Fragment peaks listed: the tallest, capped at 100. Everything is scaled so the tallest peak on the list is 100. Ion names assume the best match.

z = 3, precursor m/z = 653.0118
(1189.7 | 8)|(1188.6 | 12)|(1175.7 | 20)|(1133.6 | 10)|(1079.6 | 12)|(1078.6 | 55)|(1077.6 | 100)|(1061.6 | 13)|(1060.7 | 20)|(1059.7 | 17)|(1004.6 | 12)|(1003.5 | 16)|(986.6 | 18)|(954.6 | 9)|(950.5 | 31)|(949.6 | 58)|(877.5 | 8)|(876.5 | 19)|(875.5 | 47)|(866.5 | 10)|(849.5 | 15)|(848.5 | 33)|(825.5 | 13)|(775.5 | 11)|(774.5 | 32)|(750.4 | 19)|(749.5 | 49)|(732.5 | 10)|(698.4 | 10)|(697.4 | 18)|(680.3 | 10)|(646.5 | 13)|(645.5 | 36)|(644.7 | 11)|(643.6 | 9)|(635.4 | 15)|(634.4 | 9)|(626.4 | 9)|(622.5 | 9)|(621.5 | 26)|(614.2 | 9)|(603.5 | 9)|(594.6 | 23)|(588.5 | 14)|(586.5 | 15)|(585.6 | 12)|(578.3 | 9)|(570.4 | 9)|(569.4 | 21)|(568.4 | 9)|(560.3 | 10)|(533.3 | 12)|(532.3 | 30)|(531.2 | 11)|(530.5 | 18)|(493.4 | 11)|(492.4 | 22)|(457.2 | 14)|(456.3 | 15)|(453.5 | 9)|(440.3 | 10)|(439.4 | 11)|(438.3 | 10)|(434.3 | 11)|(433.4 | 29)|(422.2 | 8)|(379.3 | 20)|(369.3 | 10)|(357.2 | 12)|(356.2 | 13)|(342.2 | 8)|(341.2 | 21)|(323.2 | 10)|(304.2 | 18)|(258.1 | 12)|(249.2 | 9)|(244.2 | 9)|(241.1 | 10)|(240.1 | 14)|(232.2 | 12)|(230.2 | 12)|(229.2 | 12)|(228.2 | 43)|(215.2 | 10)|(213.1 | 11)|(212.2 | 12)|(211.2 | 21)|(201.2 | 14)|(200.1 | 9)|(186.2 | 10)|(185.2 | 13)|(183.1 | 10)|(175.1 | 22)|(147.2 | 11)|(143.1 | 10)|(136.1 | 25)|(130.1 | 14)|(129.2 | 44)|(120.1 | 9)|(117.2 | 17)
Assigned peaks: 175.1 y1, 304.2 y2, 433.4 y3, 532.3 y4, 645.5 y5, 774.5 y6, 875.5 y7, 1003.5 y8, 341.2 b3, 456.3 b4, 569.4 b5, 697.4 b6, 825.5 b7, 954.6 b8, 323.2 b3-H2O or y5++, 438.3 b4-H2O or y7++, 434.3 y3 iso1, 533.3 y4 iso1, 570.4 b5 iso1, 646.5 y5 iso1, 698.4 b6 iso1, 775.5 y6 iso1, 876.5 y7 iso1, 1004.6 y8 iso1
Candidates, best first: {"KIVDLQQEQTELVEER": "near certain"}
Mods: none; Formula: C83H141N23O31; Monoisotopic mass: 1956.0164 Da; Mass error: -1.4 ppm; Intensity explained: 26%; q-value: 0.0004; Observed mass: 1956.014 Da; Stretches of unproven order: K1-V3

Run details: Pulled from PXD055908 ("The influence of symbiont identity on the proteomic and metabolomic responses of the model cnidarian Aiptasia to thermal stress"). The sample analysed here came from Exaiptasia diaphana. The sample was digested using trypsin. MS/MS on Orbitrap Fusion Lumos, fragmentation by HCD. Fragment m/z values are accurate only to about 0.5.